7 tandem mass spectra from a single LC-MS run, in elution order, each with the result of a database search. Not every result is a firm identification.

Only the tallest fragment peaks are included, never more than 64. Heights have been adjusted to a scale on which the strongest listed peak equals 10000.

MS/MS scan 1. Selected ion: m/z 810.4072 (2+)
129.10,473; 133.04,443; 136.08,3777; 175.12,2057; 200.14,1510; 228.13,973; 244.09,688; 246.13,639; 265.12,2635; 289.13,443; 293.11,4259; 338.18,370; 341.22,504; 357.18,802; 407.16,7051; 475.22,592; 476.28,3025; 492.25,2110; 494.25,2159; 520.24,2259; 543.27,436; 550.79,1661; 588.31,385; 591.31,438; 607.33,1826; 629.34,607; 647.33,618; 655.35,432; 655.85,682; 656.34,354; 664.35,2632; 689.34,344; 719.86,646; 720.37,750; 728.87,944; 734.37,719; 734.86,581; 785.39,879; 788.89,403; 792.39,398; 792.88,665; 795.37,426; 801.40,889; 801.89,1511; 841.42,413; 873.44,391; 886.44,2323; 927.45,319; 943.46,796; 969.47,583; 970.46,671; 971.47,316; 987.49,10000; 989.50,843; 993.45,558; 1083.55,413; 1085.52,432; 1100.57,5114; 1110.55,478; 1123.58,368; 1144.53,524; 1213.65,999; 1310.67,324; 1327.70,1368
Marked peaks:
imm Y 136.08
y1 175.12
int(NL-CO) 200.14
int(NL) 228.13
int(EN) 244.09
a2 265.12
b2 293.11
int(NLI) 341.22
int(ENL) 357.18
b3 407.16
y4 476.28
a4 492.25
y8 2+ 494.25
b4 520.24
y9 2+ 550.79
y5 591.31
y10 2+ 607.33
y11-H2O 2+ 655.35
y11-NH3 2+ 655.85
y11 2+ 664.35
y12-H2O 2+ 719.86
y12-H2O 2+ isotope 720.37
y12 2+ 728.87
b6 734.37
y6 785.39
precursor-H2O 2+ 801.40
precursor-NH3 2+ 801.89
y7 886.44
y8-H2O 969.47
y8-NH3 970.46
y8 987.49
y9-NH3 1083.55
y9 1100.57
b9 1144.53
y10 1213.65
y11-NH3 1310.67
y11 1327.70
Possible identities:
1) YENLITTH[+57.0215]DSTIR [likely]
Precursor neutral mass: 1618.800 Da

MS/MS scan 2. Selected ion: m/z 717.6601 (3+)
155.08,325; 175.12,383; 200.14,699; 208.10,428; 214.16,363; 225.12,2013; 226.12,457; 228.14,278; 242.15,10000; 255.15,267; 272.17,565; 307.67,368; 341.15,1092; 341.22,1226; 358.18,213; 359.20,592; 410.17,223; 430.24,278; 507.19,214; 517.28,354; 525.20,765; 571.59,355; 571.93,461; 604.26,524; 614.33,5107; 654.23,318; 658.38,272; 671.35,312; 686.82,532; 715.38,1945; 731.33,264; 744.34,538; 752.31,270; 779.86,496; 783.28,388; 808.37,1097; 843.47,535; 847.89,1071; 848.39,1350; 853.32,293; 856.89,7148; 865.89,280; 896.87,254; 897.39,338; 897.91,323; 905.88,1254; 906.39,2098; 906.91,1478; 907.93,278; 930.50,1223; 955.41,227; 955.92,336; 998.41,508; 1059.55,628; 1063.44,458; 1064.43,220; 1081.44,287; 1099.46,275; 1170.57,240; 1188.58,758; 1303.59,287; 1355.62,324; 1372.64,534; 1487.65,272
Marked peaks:
int(PG) 155.08
y1 175.12
int(QV-CO) 200.14
a2 214.16
b2-NH3 225.12
int(PGA) 226.12
int(QV) 228.14
b2 242.15
y2-NH3 255.15
y2 272.17
y6 2+ 307.67
int(PGAD) 341.15
b3 341.22
y3 359.20
y4 430.24
y5 517.28
y17 3+ 604.26
y6 614.33
y13-H3PO4 2+ 686.82
y7 715.38
y14-H3PO4 2+ 744.34
y15-H3PO4 2+ 779.86
y16-H3PO4 2+ 808.37
y8 843.47
y17-H3PO4 2+ 856.89
y17 2+ 905.88
y9 930.50
y18 2+ 955.41
y18 2+ isotope 955.92
y10 1059.55
y11-H2O 1170.57
y11 1188.58
y13-H3PO4 1372.64
y14-H3PO4 1487.65
Possible identities:
1) LQVPGADS[+79.9663]DEESKTPSASPR [near certain]
Error: +2.6 ppm; Bond coverage: 13 of 19; Precursor neutral mass: 2149.958 Da

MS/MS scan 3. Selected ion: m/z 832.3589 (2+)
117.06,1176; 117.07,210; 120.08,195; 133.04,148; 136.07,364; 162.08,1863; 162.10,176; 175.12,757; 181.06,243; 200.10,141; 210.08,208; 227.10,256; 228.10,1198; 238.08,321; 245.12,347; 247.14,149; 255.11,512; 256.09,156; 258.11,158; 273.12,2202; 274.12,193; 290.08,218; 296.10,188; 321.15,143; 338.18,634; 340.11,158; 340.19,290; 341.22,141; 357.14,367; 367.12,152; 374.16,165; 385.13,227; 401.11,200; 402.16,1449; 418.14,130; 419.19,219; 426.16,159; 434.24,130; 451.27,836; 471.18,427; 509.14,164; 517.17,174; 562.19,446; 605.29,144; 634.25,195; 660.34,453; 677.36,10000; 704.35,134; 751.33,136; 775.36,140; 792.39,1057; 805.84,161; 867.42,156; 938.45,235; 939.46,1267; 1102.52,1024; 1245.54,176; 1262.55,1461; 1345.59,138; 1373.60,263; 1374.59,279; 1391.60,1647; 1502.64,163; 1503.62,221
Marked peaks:
a1 117.06
imm F 120.08
imm C(cam) 133.04
imm Y 136.07
y1 175.12
a2 245.12
b2-H2O 255.11
b2-NH3 256.09
int(QE) 258.11
b2 273.12
y2-NH3 321.15
y2 338.18
int(PEL) 340.19
a3 374.16
b3-NH3 385.13
b3 402.16
int(QEC[+57.0215]) 418.14
int(YFD) 426.16
y3-NH3 434.24
y3 451.27
b4 562.19
y5-NH3 660.34
y5 677.36
y11-H2O 2+ 751.33
y6-NH3 775.36
y6 792.39
y7 939.46
y8 1102.52
y9-NH3 1245.54
y9 1262.55
y10-H2O 1373.60
y10-H2O isotope 1374.59
y10 1391.60
y11-NH3 1502.64
Possible identities:
1) [+57.0215]-SQEC[+57.0215]YFDPELYR [likely]
Precursor neutral mass: 1662.703 Da

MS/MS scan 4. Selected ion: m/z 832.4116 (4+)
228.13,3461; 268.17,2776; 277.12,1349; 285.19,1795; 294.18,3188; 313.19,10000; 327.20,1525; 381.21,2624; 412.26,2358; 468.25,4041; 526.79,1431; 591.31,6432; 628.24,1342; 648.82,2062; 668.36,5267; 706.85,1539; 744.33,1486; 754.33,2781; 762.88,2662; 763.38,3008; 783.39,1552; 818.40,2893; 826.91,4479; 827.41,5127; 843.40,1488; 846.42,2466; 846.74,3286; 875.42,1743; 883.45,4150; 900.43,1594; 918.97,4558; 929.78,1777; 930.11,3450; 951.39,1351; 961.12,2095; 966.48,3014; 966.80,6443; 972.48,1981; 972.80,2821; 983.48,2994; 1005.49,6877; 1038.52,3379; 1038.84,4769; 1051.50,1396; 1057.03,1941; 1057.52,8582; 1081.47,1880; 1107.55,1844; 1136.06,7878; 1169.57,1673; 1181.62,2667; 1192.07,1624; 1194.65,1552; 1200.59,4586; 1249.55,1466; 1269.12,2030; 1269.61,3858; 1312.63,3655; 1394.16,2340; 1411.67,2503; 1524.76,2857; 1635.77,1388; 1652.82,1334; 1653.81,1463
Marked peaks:
int(VQ) 228.13
int(FE) 277.12
a3 285.19
y2 294.18
b3 313.19
int(VVQ) 327.20
y3 381.21
b4 412.26
y4 468.25
y9 2+ 526.79
y10 2+ 591.31
y11 2+ 648.82
y6 668.36
y13 2+ 762.88
y13 2+ isotope 763.38
y7 783.39
y14-NH3 2+ 818.40
y14 2+ 826.91
y14 2+ isotope 827.41
y22 3+ 846.42
y23 3+ 875.42
y15 2+ 883.45
y16 2+ 918.97
y24 3+ 929.78
y24 3+ isotope 930.11
y17 2+ 983.48
y26 3+ 1005.49
y27 3+ 1038.52
y18 2+ 1057.03
y28 3+ 1057.52
y19 2+ 1107.55
y20 2+ 1136.06
y10 1181.62
y21-NH3 2+ 1192.07
y21 2+ 1200.59
y22 2+ 1269.12
y23 2+ 1312.63
y24 2+ 1394.16
y12 1411.67
y13 1524.76
y14 1652.82
Possible identities:
1) [+57.0215]-VGVVQYSHEGTFEAIQLDDERIDSLSSFK [toss-up]
Precursor neutral mass: 3325.617 Da

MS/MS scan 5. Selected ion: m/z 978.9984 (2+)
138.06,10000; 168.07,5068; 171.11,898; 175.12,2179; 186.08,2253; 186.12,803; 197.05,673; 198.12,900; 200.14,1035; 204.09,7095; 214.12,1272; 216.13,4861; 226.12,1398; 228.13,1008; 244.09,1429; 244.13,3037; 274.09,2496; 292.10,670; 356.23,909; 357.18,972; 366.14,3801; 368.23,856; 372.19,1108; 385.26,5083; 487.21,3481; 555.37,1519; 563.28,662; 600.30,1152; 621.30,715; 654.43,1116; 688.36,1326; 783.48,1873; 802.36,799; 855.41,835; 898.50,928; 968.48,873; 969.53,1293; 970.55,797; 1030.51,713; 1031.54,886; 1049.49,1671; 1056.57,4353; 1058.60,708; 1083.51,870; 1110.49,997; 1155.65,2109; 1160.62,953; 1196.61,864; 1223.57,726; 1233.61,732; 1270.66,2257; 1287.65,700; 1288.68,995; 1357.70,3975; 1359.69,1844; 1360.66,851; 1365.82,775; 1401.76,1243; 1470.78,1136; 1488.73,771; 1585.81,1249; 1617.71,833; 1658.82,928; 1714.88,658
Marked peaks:
int(GI) 171.11
y1 175.12
int(VQ-CO) 200.14
a2 216.13
b2-H2O 226.12
int(VQ) 228.13
int(QD) 244.09
b2 244.13
int(QDL) 357.18
y3-NH3 368.23
b3 372.19
y3 385.26
b4 487.21
y5 555.37
b5 600.30
y6 654.43
y7 783.48
b7 802.36
y8 898.50
y9 969.53
y10 1056.57
y11 1155.65
y12 1270.66
y13 1357.70
y14 1470.78
y15 1585.81
Possible identities:
1) [+57.0215]-SVQDLSDVSADEVGIPLR [likely]
Precursor neutral mass: 1955.982 Da

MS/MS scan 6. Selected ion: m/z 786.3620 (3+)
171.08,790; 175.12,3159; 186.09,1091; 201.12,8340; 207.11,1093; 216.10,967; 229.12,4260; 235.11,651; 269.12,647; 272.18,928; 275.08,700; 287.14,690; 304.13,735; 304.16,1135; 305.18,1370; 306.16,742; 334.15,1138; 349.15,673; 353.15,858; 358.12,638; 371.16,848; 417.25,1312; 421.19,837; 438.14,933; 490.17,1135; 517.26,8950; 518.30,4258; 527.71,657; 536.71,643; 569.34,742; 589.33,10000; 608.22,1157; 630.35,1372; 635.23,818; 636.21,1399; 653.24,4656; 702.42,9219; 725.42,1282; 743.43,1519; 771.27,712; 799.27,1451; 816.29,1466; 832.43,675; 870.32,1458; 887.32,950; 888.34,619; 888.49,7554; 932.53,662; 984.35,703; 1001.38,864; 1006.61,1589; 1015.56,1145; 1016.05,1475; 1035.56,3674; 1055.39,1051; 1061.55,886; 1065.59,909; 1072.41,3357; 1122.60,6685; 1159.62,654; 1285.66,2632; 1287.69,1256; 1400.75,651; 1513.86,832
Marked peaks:
y1 175.12
int(AN) 186.09
int(YA-CO) 207.11
b2 216.10
int(YA) 235.11
int(C[+57.0215]N) 275.08
y2-NH3 287.14
y2 304.16
int(FW-CO) 306.16
int(FW) 334.15
int(YAN) 349.15
b3-H2O 358.12
y3 417.25
int(SFW) 421.19
int(C[+57.0215]NY) 438.14
b4 490.17
y4 518.30
y5 589.33
b5-H2O 635.23
b5-NH3 636.21
b5 653.24
y6 702.42
b6-NH3 799.27
b6 816.29
b7-NH3 870.32
y7 888.49
b8-NH3 984.35
b8 1001.38
y8 1035.56
b9-NH3 1055.39
b9 1072.41
y9 1122.60
y10 1285.66
Possible identities:
1) [+57.0215]-GTC[+57.0215]NYYANAYSFWLATIER [long shot]
Precursor neutral mass: 2356.064 Da

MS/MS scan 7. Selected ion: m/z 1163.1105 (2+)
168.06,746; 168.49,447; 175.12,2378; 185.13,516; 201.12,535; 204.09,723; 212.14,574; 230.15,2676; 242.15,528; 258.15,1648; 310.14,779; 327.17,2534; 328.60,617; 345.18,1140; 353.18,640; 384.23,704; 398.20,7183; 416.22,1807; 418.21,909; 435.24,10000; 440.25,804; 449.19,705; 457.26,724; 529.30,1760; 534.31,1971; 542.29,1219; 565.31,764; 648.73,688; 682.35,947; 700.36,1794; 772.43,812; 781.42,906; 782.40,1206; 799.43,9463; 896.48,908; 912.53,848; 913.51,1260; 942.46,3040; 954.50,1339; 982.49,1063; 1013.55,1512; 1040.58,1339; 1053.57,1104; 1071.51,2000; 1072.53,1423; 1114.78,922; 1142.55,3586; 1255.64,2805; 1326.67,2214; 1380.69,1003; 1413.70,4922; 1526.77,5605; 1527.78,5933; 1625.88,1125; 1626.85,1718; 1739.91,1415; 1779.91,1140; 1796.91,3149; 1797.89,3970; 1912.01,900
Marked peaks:
y1 175.12
int(AL) 185.13
int(LS) 201.12
a2 230.15
int(ALG) 242.15
b2 258.15
b3-H2O 327.17
b3 345.18
int(LGNV) 384.23
b4-H2O 398.20
b4 416.22
y3-NH3 418.21
y3 435.24
b5 529.30
y4 534.31
b7-H2O 682.35
b7 700.36
b8-H2O 781.42
b8-NH3 782.40
b8 799.43
b9 912.53
y8 942.46
b11-NH3 1053.57
y9 1071.51
y10 1142.55
y11 1255.64
y12 1326.67
y13 1413.70
y14 1526.77
b16 1527.78
y15 1625.88
y16 1739.91
y17-NH3 1779.91
y17 1796.91
Possible identities:
1) [+57.0215]-SLSALGNVISALAEGSTYVPYR [toss-up]
Precursor neutral mass: 2324.206 Da

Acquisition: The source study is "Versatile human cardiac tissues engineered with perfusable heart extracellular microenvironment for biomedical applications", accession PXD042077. Sample: Sus scrofa domesticus. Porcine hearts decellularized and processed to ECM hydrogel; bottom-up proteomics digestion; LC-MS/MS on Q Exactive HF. Conditions of this sample: material: decellularized heart extracellular matrix hydrogel. Enzyme: trypsin. The peptide ions were fragmented by HCD; the mass spectrometer was Q Exactive HF.